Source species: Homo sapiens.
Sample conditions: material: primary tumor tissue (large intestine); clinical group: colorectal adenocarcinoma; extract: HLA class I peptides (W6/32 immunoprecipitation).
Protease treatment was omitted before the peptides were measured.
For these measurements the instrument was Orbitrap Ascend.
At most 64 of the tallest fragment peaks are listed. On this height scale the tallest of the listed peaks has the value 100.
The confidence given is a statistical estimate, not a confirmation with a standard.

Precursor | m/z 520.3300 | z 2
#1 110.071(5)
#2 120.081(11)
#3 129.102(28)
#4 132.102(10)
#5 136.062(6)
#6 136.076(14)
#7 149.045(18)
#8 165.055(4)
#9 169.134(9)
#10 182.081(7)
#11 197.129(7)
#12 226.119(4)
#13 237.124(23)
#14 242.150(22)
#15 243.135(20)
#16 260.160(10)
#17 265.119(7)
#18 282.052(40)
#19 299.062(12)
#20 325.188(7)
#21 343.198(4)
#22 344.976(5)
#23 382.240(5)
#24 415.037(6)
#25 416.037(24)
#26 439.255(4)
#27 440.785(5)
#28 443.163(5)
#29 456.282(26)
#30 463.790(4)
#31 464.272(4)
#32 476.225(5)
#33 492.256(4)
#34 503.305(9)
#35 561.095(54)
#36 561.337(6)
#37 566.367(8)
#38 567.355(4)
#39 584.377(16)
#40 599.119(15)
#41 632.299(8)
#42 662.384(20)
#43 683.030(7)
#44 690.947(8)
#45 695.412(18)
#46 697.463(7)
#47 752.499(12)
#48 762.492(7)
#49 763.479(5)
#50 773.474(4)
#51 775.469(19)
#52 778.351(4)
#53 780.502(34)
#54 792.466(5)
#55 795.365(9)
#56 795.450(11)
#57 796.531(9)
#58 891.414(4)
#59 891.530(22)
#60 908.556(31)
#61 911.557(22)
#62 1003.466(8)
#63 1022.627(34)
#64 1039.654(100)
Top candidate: KDVKLPVQL, probability 0.99
Elemental formula: C48H86N12O13 | Precursor mass error: +1.6 ppm | Intensity explained: 44% | Protein: Stomatin (STOM, P27105) | Protein positions: 195-203 | Observed mass: 1038.645 Da | Order taken from the database: K4-L5, P6-V7
Fragment matches:
parent: 1039.654
b7: 780.502
b8: 908.556
y4: 456.282
y8: 911.557
y2-H2O: 242.150
b8-NH3: 891.530
y2-NH3: 243.135
b5: 584.377
a7: 752.499
y1: 132.102
y2: 260.160
y7: 796.531
b5-H2O: 566.367
y6: 697.463
b7-H2O: 762.492
b3-H2O: 325.188
b7-NH3: 763.479
b7-NH3²⁺: 382.240
b3: 343.198
b5-NH3: 567.355
b2-H2O: 226.119
y4-NH3: 439.255